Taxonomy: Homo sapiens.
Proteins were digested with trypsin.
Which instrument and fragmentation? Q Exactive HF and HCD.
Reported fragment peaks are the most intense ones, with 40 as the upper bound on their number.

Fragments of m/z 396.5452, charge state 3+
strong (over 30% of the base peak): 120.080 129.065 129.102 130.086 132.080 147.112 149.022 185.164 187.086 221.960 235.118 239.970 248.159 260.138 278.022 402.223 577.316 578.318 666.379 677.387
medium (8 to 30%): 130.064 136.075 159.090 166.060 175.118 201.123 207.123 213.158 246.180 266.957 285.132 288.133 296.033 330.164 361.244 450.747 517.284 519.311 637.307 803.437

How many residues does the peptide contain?
10 residues in total.

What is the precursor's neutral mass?
Computed: 1186.614 Da. Method: (m/z − 1.00728) × 3.

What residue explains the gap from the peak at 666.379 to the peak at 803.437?
Gap of 137.058 observed, consistent with residue mass 137.059 for histidine (H).

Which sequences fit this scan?
TWPHFTATVK
Confidence: 99%

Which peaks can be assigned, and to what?
m/z 147.112: y1
m/z 246.180: y2
m/z 519.311: y5
m/z 666.379: y6
m/z 803.437: y7
m/z 402.223: y7(2+)
m/z 450.747: y8(2+)
m/z 288.133: b2
m/z 129.102: y1-H2O
m/z 130.086: y1-NH3
m/z 201.123: y4-NH3(2+)
m/z 260.138: a2
m/z 120.080: F immonium
m/z 159.090: W immonium

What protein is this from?
N-acetylmuramoyl-L-alanine amidase (PGLYRP2, Q96PD5), residues 541 to 550.